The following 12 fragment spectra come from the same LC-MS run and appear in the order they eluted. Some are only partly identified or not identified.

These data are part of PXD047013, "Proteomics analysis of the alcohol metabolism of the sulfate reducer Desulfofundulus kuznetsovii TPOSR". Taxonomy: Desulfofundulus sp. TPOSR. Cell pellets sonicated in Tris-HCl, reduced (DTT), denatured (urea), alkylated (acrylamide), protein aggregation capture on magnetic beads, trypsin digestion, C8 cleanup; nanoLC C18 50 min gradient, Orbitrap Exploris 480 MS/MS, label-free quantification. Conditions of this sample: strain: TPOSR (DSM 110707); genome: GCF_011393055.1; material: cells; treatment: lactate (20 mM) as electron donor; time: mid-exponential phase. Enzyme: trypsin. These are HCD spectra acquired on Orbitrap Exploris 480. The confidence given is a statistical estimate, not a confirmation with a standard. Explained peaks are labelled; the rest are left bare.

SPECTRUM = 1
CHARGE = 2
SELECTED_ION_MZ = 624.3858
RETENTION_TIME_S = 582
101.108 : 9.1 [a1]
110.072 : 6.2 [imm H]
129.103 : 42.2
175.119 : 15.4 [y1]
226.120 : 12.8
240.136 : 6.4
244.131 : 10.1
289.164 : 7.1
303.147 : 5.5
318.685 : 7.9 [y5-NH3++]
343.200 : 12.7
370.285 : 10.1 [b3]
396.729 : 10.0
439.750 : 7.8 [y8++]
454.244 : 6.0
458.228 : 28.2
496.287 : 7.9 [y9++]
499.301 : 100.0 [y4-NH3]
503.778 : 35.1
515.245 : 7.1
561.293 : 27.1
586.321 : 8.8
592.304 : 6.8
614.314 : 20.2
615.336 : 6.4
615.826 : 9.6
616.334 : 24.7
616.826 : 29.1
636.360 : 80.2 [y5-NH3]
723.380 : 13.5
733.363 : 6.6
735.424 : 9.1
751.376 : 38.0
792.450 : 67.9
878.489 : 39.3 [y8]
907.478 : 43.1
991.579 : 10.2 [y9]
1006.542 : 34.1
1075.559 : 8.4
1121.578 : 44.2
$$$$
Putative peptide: KKLPGAHVIER
ID confidence: 90%
Theoretical neutral mass: 1246.7510 Da | Error: +4.9 ppm | Explained intensity: 34%
Probable co-eluting peptide: KDVDGVHPINR (2+, m/z 625.34): 244.131 = b2, 289.164 = y2, 343.200 = b3, 458.228 = b4, 751.376 = b7, 792.450 = y7, 907.478 = y8, 1075.559 = b10, 1121.578 = y10

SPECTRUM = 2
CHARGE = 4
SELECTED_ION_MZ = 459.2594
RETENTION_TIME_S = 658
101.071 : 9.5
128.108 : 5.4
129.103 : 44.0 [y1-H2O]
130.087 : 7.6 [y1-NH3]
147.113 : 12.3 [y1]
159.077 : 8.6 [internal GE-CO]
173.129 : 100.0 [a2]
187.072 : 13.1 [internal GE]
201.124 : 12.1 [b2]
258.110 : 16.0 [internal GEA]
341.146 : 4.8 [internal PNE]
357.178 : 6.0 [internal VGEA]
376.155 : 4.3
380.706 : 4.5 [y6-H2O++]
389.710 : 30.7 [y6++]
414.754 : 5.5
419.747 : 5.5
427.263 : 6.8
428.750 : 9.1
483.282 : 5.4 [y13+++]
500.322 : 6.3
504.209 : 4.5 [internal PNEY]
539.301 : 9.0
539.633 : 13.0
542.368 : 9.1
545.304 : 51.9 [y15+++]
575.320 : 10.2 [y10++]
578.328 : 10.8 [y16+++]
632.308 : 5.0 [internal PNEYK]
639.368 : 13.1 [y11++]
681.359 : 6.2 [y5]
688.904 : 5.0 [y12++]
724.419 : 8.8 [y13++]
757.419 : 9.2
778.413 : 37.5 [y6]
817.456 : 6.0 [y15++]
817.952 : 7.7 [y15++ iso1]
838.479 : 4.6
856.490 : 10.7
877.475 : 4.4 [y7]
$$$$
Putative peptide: TVGEAVKSGKVPNEYKK
ID confidence: 99%
Theoretical neutral mass: 1832.9996 Da | Error: +4.8 ppm | Explained intensity: 80%

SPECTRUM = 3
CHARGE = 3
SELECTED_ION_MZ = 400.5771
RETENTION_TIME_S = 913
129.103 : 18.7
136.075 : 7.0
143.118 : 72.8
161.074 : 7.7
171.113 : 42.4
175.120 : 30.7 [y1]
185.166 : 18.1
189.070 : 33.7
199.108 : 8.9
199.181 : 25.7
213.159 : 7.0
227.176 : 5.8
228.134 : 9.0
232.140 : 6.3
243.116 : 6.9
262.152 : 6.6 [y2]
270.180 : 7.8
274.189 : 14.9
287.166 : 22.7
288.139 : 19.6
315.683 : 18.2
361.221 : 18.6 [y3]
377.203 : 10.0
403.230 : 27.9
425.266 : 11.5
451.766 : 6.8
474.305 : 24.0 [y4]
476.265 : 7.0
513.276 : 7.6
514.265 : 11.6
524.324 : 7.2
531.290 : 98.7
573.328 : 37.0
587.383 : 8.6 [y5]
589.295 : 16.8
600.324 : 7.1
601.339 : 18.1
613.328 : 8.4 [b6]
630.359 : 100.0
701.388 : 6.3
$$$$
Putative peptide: TTKGPQILVSR
ID confidence: 90%
Theoretical neutral mass: 1198.7034 Da | Error: +5.1 ppm | Explained intensity: 12%

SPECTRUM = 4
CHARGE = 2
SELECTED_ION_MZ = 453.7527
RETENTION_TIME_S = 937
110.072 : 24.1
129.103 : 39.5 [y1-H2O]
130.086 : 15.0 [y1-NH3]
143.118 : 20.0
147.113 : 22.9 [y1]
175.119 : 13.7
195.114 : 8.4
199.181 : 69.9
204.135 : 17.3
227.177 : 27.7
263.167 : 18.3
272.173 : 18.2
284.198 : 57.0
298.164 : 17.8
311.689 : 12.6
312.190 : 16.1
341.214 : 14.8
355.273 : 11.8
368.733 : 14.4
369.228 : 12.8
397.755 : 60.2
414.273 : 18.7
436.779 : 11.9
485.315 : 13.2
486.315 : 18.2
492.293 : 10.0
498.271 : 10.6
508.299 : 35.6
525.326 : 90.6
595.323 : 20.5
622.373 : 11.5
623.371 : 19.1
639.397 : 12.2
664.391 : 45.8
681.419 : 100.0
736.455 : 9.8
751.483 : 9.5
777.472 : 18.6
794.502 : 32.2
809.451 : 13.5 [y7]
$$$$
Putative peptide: PSYVIAEK
ID confidence: 90%
Theoretical neutral mass: 905.4858 Da | Error: +5.5 ppm | Explained intensity: 9%
Probable co-eluting peptide: ILGVPRPR (2+, m/z 454.30): 175.119 = y1, 227.177 = b2, 272.173 = y2, 284.198 = b3, 525.326 = y4, 681.419 = y6, 794.502 = y7

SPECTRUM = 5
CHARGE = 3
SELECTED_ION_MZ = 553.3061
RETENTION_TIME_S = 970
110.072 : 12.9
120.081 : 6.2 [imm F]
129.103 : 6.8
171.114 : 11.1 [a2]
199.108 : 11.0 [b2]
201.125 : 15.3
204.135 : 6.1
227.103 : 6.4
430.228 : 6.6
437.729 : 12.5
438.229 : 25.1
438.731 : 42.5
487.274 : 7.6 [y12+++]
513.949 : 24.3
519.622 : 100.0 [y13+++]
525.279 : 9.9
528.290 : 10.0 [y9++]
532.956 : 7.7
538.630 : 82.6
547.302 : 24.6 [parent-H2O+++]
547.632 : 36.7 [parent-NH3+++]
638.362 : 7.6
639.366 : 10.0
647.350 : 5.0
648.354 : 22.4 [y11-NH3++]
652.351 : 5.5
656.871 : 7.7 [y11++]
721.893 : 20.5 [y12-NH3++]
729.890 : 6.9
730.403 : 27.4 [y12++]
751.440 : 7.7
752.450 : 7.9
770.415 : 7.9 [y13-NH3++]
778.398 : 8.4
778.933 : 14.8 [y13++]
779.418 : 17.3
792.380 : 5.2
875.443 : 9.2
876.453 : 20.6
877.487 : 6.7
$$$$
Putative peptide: TPFTRPQMATVRPR
ID confidence: 90%
Theoretical neutral mass: 1656.8882 Da | Error: +5.0 ppm | Explained intensity: 45%

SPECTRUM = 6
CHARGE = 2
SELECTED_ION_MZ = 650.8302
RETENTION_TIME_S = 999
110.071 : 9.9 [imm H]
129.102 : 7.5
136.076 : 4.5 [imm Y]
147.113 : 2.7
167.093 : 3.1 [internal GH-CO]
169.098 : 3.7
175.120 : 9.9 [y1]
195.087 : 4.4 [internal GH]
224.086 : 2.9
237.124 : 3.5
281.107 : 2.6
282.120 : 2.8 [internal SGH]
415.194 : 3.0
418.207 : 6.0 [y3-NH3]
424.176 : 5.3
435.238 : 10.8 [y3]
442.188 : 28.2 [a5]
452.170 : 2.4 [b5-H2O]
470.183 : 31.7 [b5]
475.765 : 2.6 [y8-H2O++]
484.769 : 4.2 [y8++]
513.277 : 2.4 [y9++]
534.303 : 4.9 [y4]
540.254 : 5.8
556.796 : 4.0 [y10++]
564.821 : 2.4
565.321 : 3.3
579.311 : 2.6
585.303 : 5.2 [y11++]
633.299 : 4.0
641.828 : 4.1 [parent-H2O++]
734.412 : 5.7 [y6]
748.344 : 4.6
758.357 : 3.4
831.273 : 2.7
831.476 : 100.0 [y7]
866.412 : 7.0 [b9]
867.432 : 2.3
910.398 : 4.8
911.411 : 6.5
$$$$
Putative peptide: MGSGHPSIVPYR
ID confidence: 99%
Theoretical neutral mass: 1299.6394 Da | Error: +5.0 ppm | Explained intensity: 77%

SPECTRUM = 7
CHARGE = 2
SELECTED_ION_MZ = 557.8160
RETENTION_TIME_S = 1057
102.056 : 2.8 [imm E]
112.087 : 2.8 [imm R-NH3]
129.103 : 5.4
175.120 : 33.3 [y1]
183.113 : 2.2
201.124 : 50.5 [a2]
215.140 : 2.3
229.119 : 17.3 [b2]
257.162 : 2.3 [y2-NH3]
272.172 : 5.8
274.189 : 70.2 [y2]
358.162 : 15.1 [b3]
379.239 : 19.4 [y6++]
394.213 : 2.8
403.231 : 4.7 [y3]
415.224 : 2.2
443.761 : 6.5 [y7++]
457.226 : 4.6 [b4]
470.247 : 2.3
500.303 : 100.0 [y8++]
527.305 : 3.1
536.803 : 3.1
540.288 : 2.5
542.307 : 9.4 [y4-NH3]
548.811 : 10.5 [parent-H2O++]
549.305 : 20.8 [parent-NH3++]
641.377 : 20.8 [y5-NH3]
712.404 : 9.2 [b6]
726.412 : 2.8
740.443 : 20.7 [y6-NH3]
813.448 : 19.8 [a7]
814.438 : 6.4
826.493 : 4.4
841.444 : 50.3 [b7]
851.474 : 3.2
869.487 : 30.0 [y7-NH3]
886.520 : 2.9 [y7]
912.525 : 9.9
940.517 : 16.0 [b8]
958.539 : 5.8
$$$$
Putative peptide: DIEVVREVR
ID confidence: 99%
Theoretical neutral mass: 1113.6142 Da | Error: +2.9 ppm | Explained intensity: 89%

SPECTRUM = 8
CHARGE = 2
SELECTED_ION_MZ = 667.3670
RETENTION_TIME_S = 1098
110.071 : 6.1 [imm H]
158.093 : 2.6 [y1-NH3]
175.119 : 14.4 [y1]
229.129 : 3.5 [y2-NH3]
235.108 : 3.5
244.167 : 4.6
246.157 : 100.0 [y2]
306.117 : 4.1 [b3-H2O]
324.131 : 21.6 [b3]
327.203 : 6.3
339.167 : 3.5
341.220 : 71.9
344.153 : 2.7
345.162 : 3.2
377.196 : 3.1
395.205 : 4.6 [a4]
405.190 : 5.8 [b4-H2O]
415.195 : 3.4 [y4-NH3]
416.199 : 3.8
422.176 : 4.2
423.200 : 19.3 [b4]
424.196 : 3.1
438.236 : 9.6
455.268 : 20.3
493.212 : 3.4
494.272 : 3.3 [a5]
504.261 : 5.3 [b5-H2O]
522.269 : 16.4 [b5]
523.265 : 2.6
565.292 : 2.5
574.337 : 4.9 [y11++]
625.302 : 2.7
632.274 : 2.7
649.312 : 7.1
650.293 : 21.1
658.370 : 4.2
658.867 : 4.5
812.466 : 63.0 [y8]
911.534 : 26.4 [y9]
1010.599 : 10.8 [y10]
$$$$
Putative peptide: EGHVVPVALEGAR
ID confidence: 99%
Theoretical neutral mass: 1332.7150 Da | Error: +3.3 ppm | Explained intensity: 62%

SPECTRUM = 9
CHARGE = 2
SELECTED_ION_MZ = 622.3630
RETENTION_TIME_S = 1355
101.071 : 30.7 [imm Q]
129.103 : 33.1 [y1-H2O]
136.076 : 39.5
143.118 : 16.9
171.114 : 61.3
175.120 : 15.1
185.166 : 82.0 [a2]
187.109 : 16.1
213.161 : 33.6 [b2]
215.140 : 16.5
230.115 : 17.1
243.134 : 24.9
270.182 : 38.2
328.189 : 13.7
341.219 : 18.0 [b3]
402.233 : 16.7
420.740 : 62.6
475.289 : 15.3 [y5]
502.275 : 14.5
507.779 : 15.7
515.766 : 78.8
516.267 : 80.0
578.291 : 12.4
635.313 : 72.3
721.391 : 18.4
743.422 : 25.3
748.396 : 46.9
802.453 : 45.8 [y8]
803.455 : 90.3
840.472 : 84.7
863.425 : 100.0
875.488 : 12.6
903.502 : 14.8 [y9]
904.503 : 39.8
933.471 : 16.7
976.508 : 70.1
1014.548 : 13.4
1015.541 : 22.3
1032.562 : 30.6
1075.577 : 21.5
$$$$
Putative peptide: VIQTPMVSAVAK
ID confidence: 90%
Theoretical neutral mass: 1242.7006 Da | Error: +8.7 ppm | Explained intensity: 18%

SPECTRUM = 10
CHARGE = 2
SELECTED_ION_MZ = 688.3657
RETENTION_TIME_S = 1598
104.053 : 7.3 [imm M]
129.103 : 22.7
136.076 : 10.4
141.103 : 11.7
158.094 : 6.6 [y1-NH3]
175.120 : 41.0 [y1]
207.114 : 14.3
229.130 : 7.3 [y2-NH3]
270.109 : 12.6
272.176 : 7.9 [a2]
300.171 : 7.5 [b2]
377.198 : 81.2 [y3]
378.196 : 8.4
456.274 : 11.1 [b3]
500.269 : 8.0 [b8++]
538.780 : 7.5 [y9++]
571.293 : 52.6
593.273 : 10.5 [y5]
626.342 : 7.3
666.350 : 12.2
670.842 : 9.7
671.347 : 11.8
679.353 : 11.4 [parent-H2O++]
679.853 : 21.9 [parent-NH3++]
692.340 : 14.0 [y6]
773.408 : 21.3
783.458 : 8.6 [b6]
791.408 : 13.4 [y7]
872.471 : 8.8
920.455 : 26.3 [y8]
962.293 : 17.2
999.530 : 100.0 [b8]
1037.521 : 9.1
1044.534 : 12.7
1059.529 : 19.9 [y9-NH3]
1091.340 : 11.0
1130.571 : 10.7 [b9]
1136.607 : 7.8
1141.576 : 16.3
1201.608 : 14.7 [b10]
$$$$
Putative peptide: LWREVVTDMAR
ID confidence: 99%
Theoretical neutral mass: 1374.7078 Da | Error: +6.6 ppm | Explained intensity: 61%

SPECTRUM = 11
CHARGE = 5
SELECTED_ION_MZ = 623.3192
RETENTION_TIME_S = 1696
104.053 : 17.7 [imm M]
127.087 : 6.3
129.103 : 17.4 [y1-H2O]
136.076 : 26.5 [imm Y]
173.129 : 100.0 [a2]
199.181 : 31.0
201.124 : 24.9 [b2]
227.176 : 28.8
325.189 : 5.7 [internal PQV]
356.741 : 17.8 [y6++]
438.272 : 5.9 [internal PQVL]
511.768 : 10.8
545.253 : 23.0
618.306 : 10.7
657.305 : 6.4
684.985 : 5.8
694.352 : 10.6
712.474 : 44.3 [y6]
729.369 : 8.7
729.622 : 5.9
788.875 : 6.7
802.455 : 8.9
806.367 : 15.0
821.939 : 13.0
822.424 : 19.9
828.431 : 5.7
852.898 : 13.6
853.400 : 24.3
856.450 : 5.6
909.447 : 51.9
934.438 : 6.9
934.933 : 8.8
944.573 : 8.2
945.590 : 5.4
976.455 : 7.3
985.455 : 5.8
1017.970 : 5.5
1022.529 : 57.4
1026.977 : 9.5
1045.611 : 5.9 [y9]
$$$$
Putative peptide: SLGPFEPHRLHLDEM[Oxidation]EYTTMPQVLKK
ID confidence: 60%

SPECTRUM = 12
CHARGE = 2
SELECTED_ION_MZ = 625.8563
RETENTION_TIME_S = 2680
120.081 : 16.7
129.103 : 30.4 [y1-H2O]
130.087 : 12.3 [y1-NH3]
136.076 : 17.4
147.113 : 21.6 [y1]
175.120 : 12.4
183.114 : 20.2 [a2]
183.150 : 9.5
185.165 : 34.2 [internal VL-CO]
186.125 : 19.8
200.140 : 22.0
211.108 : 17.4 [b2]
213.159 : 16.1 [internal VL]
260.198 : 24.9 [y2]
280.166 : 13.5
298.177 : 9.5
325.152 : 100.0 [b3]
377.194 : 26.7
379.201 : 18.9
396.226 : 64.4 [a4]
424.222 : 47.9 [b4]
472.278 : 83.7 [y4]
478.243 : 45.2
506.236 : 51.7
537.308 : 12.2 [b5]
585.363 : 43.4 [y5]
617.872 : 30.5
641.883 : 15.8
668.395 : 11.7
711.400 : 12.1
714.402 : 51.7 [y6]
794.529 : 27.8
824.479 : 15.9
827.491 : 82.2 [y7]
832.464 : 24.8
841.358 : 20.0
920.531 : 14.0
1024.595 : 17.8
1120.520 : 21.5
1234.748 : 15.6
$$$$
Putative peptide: [Gln->pyro-Glu]-QVNVLELPDLK
ID confidence: 99%
Theoretical neutral mass: 1249.6918 Da | Error: +5.0 ppm | Explained intensity: 57%